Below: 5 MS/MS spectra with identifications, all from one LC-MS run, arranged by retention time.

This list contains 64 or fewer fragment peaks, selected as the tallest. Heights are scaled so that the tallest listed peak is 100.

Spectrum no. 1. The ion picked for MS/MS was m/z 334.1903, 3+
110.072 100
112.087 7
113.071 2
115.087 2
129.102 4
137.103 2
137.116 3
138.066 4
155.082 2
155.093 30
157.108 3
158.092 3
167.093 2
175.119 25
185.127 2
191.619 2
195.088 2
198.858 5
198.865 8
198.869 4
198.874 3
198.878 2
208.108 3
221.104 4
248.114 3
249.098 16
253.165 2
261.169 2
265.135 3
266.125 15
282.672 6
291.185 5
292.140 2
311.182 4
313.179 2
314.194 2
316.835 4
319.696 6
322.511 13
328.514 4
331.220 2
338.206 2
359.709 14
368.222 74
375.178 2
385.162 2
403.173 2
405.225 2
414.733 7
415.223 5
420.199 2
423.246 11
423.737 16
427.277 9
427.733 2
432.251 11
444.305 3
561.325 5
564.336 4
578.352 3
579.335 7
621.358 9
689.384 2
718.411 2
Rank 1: HQPGHLRR (prob. 0.99)
Theoretical neutral mass: 999.5475 Da | Explained intensity: 71% | Backbone bonds with an ion: 7 of 7 | From protein: Roundabout homolog 1 (ROBO1, Q9Y6N7) | Precursor neutral mass: 999.549 Da | Residues whose order the peaks leave open: none
Peaks accounted for:
110.072 100 imm H
112.087 7 imm R-NH3
113.071 2 n/a
115.087 2 n/a
129.102 4 n/a
137.103 2 n/a
137.116 3 n/a
138.066 4 n/a
155.082 2 int PG
155.093 30 n/a
157.108 3 y1-H2O
158.092 3 y1-NH3
167.093 2 int GH-CO
175.119 25 y1
185.127 2 n/a
191.619 2 n/a
195.088 2 int GH
198.858 5 n/a
198.865 8 n/a
198.869 4 n/a
198.874 3 n/a
198.878 2 n/a
208.108 3 n/a
221.104 4 n/a
248.114 3 b2-H2O
249.098 16 b2-NH3
253.165 2 n/a
261.169 2 n/a
265.135 3 n/a
266.125 15 b2
282.672 6 y4-NH3++
291.185 5 y4++
292.140 2 int PGH
311.182 4 y5-NH3++
313.179 2 n/a
314.194 2 y2-NH3
316.835 4 n/a
319.696 6 y5++
322.511 13 n/a
328.514 4 prec-NH3+++
331.220 2 y2
338.206 2 n/a
359.709 14 y6-NH3++
368.222 74 y6++
375.178 2 n/a
385.162 2 n/a
403.173 2 b4-NH3
405.225 2 int PGHL
414.733 7 n/a
415.223 5 n/a
420.199 2 b4
423.246 11 n/a
423.737 16 y7-NH3++
427.277 9 y3-NH3
427.733 2 n/a
432.251 11 y7++
444.305 3 y3
561.325 5 int PGHLR
564.336 4 y4-NH3
578.352 3 n/a
579.335 7 n/a
621.358 9 y5-NH3
689.384 2 n/a
718.411 2 y6-NH3

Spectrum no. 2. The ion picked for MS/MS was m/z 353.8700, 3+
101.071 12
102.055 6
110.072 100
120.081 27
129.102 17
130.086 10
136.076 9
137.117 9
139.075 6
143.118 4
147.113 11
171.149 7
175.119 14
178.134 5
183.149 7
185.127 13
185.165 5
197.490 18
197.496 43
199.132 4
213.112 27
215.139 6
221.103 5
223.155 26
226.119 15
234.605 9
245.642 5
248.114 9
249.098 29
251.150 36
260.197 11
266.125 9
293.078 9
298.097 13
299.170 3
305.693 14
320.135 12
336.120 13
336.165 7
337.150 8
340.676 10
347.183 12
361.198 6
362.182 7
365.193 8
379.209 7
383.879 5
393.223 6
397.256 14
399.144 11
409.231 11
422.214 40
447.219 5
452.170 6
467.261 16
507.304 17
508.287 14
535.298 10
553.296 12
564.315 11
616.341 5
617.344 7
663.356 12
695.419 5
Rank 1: HLNGLQHLK (prob. 0.90)
Theoretical neutral mass: 1058.5985 Da | Explained intensity: 44% | Backbone bonds with an ion: 7 of 8 | From protein: Zinc finger matrin-type protein 5 (ZMAT5, Q9UDW3) | Precursor neutral mass: 1058.588 Da | Residues whose order the peaks leave open: H1-L2
Peaks accounted for:
101.071 12 imm Q
102.055 6 n/a
110.072 100 imm H
120.081 27 n/a
129.102 17 y1-H2O
130.086 10 y1-NH3
136.076 9 n/a
137.117 9 n/a
139.075 6 n/a
143.118 4 n/a
147.113 11 y1
171.149 7 n/a
175.119 14 n/a
178.134 5 n/a
183.149 7 n/a
185.127 13 n/a
185.165 5 n/a
197.490 18 n/a
197.496 43 n/a
199.132 4 y3++
213.112 27 n/a
215.139 6 n/a
221.103 5 n/a
223.155 26 a2
226.119 15 n/a
234.605 9 n/a
245.642 5 n/a
248.114 9 n/a
249.098 29 n/a
251.150 36 b2
260.197 11 y2
266.125 9 n/a
293.078 9 n/a
298.097 13 n/a
299.170 3 int GLQ
305.693 14 n/a
320.135 12 n/a
336.120 13 n/a
336.165 7 n/a
337.150 8 n/a
340.676 10 n/a
347.183 12 b3-H2O
361.198 6 n/a
362.182 7 n/a
365.193 8 b3
379.209 7 int LQH
383.879 5 n/a
393.223 6 n/a
397.256 14 y3
399.144 11 n/a
409.231 11 n/a
422.214 40 b4
447.219 5 n/a
452.170 6 n/a
467.261 16 n/a
507.304 17 y4-H2O
508.287 14 y4-NH3
535.298 10 b5
553.296 12 n/a
564.315 11 n/a
616.341 5 n/a
617.344 7 n/a
663.356 12 b6
695.419 5 y6

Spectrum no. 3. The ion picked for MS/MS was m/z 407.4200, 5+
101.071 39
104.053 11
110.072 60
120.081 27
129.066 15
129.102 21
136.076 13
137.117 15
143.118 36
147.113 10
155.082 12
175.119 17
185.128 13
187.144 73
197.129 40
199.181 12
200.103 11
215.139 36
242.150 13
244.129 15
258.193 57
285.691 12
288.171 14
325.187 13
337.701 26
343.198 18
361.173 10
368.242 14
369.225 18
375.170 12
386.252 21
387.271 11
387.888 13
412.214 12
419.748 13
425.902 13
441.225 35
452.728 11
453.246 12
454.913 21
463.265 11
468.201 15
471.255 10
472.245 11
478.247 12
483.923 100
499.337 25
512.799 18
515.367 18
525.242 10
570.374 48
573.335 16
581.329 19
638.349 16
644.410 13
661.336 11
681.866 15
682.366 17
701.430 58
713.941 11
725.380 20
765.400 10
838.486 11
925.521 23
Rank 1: TLQAGLSSNHVSHGEVLRK (prob. 0.90)
Theoretical neutral mass: 2032.0814 Da | Explained intensity: 57% | Backbone bonds with an ion: 14 of 18 | From protein: Elongator complex protein 1 (ELP1, O95163) | Precursor neutral mass: 2032.064 Da | Residues whose order the peaks leave open: T1-L2, A4-G5, V16-R18
Peaks accounted for:
101.071 39 imm Q
104.053 11 n/a
110.072 60 imm H
120.081 27 n/a
129.066 15 int AG
129.102 21 y1-H2O
136.076 13 n/a
137.117 15 n/a
143.118 36 n/a
147.113 10 y1
155.082 12 n/a
175.119 17 n/a
185.128 13 n/a
187.144 73 a2
197.129 40 b2-H2O
199.181 12 n/a
200.103 11 int QA
215.139 36 b2
242.150 13 int LQ
244.129 15 n/a
258.193 57 n/a
285.691 12 n/a
288.171 14 n/a
325.187 13 b3-H2O
337.701 26 n/a
343.198 18 b3
361.173 10 n/a
368.242 14 n/a
369.225 18 n/a
375.170 12 n/a
386.252 21 n/a
387.271 11 n/a
387.888 13 y10+++
412.214 12 n/a
419.748 13 y7++
425.902 13 y11+++
441.225 35 n/a
452.728 11 n/a
453.246 12 b5-H2O
454.913 21 y12+++
463.265 11 y8++
468.201 15 n/a
471.255 10 b5
472.245 11 n/a
478.247 12 n/a
483.923 100 y13+++
499.337 25 n/a
512.799 18 y9++
515.367 18 y4
525.242 10 n/a
570.374 48 n/a
573.335 16 n/a
581.329 19 y10++
638.349 16 y11++
644.410 13 y5
661.336 11 n/a
681.866 15 y12++
682.366 17 y12++ 13C
701.430 58 y6
713.941 11 n/a
725.380 20 y13++
765.400 10 n/a
838.486 11 y7
925.521 23 y8

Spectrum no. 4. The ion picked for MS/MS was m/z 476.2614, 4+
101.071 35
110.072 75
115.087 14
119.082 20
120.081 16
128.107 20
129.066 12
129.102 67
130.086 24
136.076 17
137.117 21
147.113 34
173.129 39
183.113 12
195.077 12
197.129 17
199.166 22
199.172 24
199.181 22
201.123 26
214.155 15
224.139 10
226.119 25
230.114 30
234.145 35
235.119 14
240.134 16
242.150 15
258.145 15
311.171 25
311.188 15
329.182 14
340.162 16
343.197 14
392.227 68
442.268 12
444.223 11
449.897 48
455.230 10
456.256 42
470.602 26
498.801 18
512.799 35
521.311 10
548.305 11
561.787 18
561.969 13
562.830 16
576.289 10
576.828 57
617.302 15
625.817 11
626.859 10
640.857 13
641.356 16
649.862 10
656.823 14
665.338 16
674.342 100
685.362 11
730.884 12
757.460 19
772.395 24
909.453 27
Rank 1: VTQLLPQNVHSHNSISK (prob. 0.99)
Theoretical neutral mass: 1901.0119 Da | Explained intensity: 55% | Backbone bonds with an ion: 12 of 16 | From protein: Transcription termination factor 2 (TTF2, Q9UNY4) | Precursor neutral mass: 1901.016 Da | Residues whose order the peaks leave open: V1-T2, N8-V9, N13-I15
Peaks accounted for:
101.071 35 imm Q
110.072 75 imm H
115.087 14 n/a
119.082 20 n/a
120.081 16 n/a
128.107 20 n/a
129.066 12 n/a
129.102 67 y1-H2O
130.086 24 y1-NH3
136.076 17 n/a
137.117 21 n/a
147.113 34 y1
173.129 39 a2
183.113 12 b2-H2O
195.077 12 n/a
197.129 17 n/a
199.166 22 n/a
199.172 24 n/a
199.181 22 n/a
201.123 26 b2
214.155 15 int QL-CO
224.139 10 n/a
226.119 25 int PQ
230.114 30 int TQ
234.145 35 y2
235.119 14 n/a
240.134 16 n/a
242.150 15 int QL
258.145 15 n/a
311.171 25 b3-H2O
311.188 15 n/a
329.182 14 b3
340.162 16 int PQN
343.197 14 int TQL
392.227 68 n/a
442.268 12 b4
444.223 11 n/a
449.897 48 y12+++
455.230 10 y8++
456.256 42 n/a
470.602 26 n/a
498.801 18 n/a
512.799 35 n/a
521.311 10 n/a
548.305 11 y5
561.787 18 y10++
561.969 13 n/a
562.830 16 n/a
576.289 10 int PQNVH
576.828 57 n/a
617.302 15 y11-NH3++
625.817 11 y11++
626.859 10 n/a
640.857 13 n/a
641.356 16 n/a
649.862 10 n/a
656.823 14 n/a
665.338 16 y12-H2O++
674.342 100 y12++
685.362 11 y6
730.884 12 y13++
757.460 19 n/a
772.395 24 y7
909.453 27 y8

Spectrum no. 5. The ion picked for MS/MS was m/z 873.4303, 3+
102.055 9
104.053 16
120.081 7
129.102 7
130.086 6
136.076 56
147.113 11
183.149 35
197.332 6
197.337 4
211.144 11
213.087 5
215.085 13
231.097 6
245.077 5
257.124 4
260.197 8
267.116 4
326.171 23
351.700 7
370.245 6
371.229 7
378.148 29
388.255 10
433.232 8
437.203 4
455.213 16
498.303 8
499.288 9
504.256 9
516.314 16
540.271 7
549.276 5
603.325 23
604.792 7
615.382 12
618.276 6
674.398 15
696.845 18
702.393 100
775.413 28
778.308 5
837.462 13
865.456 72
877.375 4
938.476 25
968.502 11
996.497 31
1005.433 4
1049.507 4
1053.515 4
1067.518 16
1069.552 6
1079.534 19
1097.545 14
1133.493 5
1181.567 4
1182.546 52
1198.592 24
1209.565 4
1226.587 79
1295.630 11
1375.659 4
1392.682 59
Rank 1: [Acetyl]-KGFEVIYMSEPIDEYC[Carbamidomethyl]VQQLK (prob. 0.90)
Theoretical neutral mass: 2617.2444 Da | Explained intensity: 57% | Backbone bonds with an ion: 12 of 20 | From protein: Putative heat shock protein HSP 90-beta 4 (HSP90AB4P, Q58FF6) | Precursor neutral mass: 2617.269 Da | Residues whose order the peaks leave open: K1-S9
Peaks accounted for:
102.055 9 imm E
104.053 16 imm M
120.081 7 imm F
129.102 7 y1-H2O
130.086 6 y1-NH3
136.076 56 imm Y
147.113 11 y1
183.149 35 int PI-CO
197.332 6 n/a
197.337 4 n/a
211.144 11 int PI
213.087 5 n/a
215.085 13 n/a
231.097 6 n/a
245.077 5 int DE
257.124 4 int QQ
260.197 8 y2
267.116 4 n/a
326.171 23 int PID
351.700 7 n/a
370.245 6 y3-H2O
371.229 7 y3-NH3
378.148 29 n/a
388.255 10 y3
433.232 8 n/a
437.203 4 n/a
455.213 16 int EPID
498.303 8 y4-H2O
499.288 9 y4-NH3
504.256 9 n/a
516.314 16 y4
540.271 7 n/a
549.276 5 b9++
603.325 23 n/a
604.792 7 b10-H2O++
615.382 12 y5
618.276 6 int PIDEY
674.398 15 n/a
696.845 18 y11++
702.393 100 n/a
775.413 28 y6
778.308 5 int PIDEYC[Carbamidomethyl]
837.462 13 n/a
865.456 72 n/a
877.375 4 n/a
938.476 25 y7
968.502 11 n/a
996.497 31 n/a
1005.433 4 n/a
1049.507 4 y8-H2O
1053.515 4 n/a
1067.518 16 y8
1069.552 6 n/a
1079.534 19 n/a
1097.545 14 n/a
1133.493 5 n/a
1181.567 4 n/a
1182.546 52 y9
1198.592 24 n/a
1209.565 4 n/a
1226.587 79 b10
1295.630 11 y10
1375.659 4 y11-NH3
1392.682 59 y11

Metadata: The sample under study is from Homo sapiens. Experimental condition: strain: HEK293; material: cells; method: SILAC labelling; fraction: 01. Digestion protease: trypsin. Fragmented using HCD.